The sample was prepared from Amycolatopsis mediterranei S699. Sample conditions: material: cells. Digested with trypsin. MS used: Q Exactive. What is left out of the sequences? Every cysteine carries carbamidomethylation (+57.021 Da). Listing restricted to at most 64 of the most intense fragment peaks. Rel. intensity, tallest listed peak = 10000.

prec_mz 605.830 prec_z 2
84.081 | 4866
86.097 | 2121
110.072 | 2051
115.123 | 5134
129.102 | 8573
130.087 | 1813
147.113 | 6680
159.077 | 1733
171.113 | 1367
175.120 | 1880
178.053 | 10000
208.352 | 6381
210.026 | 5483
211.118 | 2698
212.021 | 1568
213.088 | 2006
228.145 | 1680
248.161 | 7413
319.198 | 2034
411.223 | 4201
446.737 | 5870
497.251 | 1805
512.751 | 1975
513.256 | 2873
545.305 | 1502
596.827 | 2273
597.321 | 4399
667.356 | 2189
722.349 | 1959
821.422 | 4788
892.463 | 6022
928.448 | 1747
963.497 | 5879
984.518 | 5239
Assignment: HRIEDAVAATK (99%)
Mods: none; Chemical formula: C51H87N17O17; Monoisotopic mass: 1209.6466 Da; Explained intensity: 56%; Bonds covered: 5 of 10; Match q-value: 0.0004; Source protein: Chaperonin GroEL (groEL, A0A9R0U687); Location: 392-402; Organism: Amycolatopsis mediterranei; Order not shown by the fragments: H1-A6
Fragment matches:
84.081 | 4866 (imm(K-NH3))
86.097 | 2121 (imm(L/I))
110.072 | 2051 (imm(H))
115.123 | 5134 (n/a)
129.102 | 8573 (y1-H2O)
130.087 | 1813 (y1-NH3)
147.113 | 6680 (y1)
159.077 | 1733 (n/a)
171.113 | 1367 (AV internal)
175.120 | 1880 (n/a)
178.053 | 10000 (n/a)
208.352 | 6381 (n/a)
210.026 | 5483 (n/a)
211.118 | 2698 (n/a)
212.021 | 1568 (n/a)
213.088 | 2006 (n/a)
228.145 | 1680 (n/a)
248.161 | 7413 (y2)
319.198 | 2034 (y3)
411.223 | 4201 (b7²⁺)
446.737 | 5870 (b8²⁺)
497.251 | 1805 (n/a)
512.751 | 1975 (n/a)
513.256 | 2873 (n/a)
545.305 | 1502 (n/a)
596.827 | 2273 (parent-H2O²⁺)
597.321 | 4399 (parent-NH3²⁺)
667.356 | 2189 (n/a)
722.349 | 1959 (b6)
821.422 | 4788 (b7)
892.463 | 6022 (b8)
928.448 | 1747 (n/a)
963.497 | 5879 (b9)
984.518 | 5239 (n/a)